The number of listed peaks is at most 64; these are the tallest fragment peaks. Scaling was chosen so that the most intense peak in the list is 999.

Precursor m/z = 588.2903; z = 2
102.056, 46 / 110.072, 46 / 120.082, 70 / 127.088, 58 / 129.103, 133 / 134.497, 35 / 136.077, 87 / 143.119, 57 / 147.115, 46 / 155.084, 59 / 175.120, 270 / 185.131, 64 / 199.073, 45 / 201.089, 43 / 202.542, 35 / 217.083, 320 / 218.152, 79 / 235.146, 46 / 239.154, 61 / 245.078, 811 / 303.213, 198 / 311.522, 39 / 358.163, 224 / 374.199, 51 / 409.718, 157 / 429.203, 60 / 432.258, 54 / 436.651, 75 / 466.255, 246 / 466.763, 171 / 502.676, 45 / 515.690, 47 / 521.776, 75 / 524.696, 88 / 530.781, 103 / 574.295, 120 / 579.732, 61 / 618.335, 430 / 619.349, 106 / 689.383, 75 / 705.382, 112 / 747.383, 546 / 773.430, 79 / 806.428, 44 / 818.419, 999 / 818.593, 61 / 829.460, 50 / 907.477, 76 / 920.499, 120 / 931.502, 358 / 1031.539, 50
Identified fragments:
| m/z | ion |
|---|---|
| 175.120 | y1 |
| 303.213 | y2 |
| 432.258 | y3 |
| 618.335 | y4 |
| 747.383 | y5 |
| 374.199 | y5++ |
| 818.419 | y6 |
| 409.718 | y6++ |
| 931.502 | y7 |
| 466.255 | y7++ |
| 530.781 | y8++ |
| 245.078 | b2 |
| 358.163 | b3 |
| 429.203 | b4 |
| 521.776 | y8-H2O++ |
| 217.083 | a2 |
| 185.131 | internal LA |
| 201.089 | internal AE |
| 102.056 | E immonium |
Sequences that fit: {"DELAEWEKR": "very strong, 99%"}
Modifications: none; Elemental formula: C51H78N14O18; Calculated mass: 1174.5619 Da; Precursor mass error: +3.6 ppm; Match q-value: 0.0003; From protein: NAD(P)H-flavin reductase (SAMN02745219_00969, A0A1M6DM10)

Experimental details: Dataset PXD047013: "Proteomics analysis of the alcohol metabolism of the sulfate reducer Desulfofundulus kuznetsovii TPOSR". The sample under study is from Desulfofundulus sp. TPOSR. Sample details: strain: TPOSR (DSM 110707); genome: GCF_011393055.1; material: cells; treatment: lactate (20 mM) as electron donor; time: mid-exponential phase. Cleavage enzyme: trypsin. Note that the data were acquired on Orbitrap Exploris 480 with HCD fragmentation.